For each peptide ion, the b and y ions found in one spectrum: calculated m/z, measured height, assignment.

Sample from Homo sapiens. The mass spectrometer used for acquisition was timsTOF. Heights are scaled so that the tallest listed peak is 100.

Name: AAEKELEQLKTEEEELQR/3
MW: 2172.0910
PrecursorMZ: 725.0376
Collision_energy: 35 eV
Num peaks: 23
272.124 39 b3
303.178 15 y2
416.262 48 y3
517.243 53 y8(2+)
529.262 46 b5
545.304 46 y4
642.346 37 b6
674.347 47 y5
701.862 42 y11(2+)
750.383 50 b13(2+)
766.384 100 y12(2+)
771.388 53 b7
803.389 29 y6
822.926 38 y13(2+)
879.426 10 b15(2+)
887.447 57 y14(2+)
899.447 22 b8
932.432 27 y7
951.494 11 y15(2+)
1012.531 28 b9
1033.480 39 y8
1140.626 20 b10
1161.575 40 y9

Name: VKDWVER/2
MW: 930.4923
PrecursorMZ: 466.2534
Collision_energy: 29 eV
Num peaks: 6
403.230 36 y3
529.277 20 b4
589.309 48 y4
704.336 100 y5
757.388 26 b6
832.431 25 y6

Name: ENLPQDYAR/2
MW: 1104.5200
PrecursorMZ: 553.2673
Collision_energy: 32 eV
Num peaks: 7
244.093 23 b2
357.177 39 b3
409.219 42 y3
524.246 75 y4
652.305 32 y5
749.358 100 y6
862.442 20 y7

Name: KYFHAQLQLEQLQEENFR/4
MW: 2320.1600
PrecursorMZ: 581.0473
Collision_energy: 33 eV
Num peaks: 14
322.187 69 y2
411.691 87 y6(2+)
444.740 75 b7(2+)
508.769 84 b8(2+)
565.273 8 y4
565.311 70 b9(2+)
629.833 64 b10(2+)
694.315 58 y5
775.389 17 b6
822.374 100 y6
888.473 24 b7
935.458 47 y7
1016.531 15 b8
1063.517 32 y8

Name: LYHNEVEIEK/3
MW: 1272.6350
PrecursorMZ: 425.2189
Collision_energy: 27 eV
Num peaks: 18
276.155 73 y2
329.153 37 b5(2+)
389.239 72 y3
414.214 48 b3
499.251 69 y8(2+)
499.751 92 b8(2+)
518.282 18 y4
528.257 45 b4
564.272 36 b9(2+)
580.783 70 y9(2+)
617.350 45 y5
657.299 100 b5
746.393 7 y6
756.367 37 b6
860.436 36 y7
885.410 28 b7
997.495 5 y8
998.494 26 b8